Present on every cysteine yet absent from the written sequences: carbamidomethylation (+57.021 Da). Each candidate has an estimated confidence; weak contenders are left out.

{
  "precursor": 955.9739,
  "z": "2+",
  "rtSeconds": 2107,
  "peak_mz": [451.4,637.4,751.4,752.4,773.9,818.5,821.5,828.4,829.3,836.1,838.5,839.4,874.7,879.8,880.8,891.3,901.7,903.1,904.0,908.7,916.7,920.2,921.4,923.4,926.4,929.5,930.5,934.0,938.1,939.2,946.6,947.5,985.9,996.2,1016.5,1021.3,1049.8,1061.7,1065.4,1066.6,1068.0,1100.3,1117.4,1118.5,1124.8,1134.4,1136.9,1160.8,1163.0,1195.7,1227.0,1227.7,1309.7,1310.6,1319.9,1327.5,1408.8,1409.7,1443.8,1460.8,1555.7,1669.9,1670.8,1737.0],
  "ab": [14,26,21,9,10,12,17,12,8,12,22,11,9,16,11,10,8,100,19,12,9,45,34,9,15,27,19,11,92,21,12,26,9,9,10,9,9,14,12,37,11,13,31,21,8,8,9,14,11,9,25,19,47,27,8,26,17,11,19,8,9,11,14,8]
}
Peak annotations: y3+ (451.4), y4+ (637.4), y5+ (751.4), y5+ M+1 (752.4), y6-NH3+ (821.5), b7-NH3+ (828.4), y6+ (838.5), y6+ M+1 (839.4), y8+ (1066.6), y9+ (1195.7), y10+ (1309.7), y10+ M+1 (1310.6), y11+ (1408.8), y11+ M+1 (1409.7), b12+ (1460.8), y12+ (1555.7), y13+ (1669.9), y13+ M+1 (1670.8), b14+ (1737.0)
Best hit: IQNFVNEDLSNWYIR
Probability correct: 99%
Close rivals: -
Theoretical neutral mass: 1909.9323 Da; Mass error: +0.5 ppm; Share of listed intensity explained: 28%; Backbone bonds with an ion: 11 of 14; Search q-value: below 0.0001; Source protein: Isoleucine--tRNA ligase (ileS, A0AAC9W1N0); Protein positions: 713-727; Order not fixed by the main ion series: I1-Q2, D8-L9, Y13-I14

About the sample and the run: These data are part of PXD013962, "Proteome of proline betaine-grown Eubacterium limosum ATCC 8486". This sample is of Eubacterium limosum origin. Sample conditions: strain: ATCC 8486; material: cells; medium: defined medium with 50 mM proline betaine; treatment: growth substrate proline betaine. Protein digestion was performed with trypsin. MS instrument: Orbitrap Fusion. MS2 resolution: low (0.5 m/z tolerance).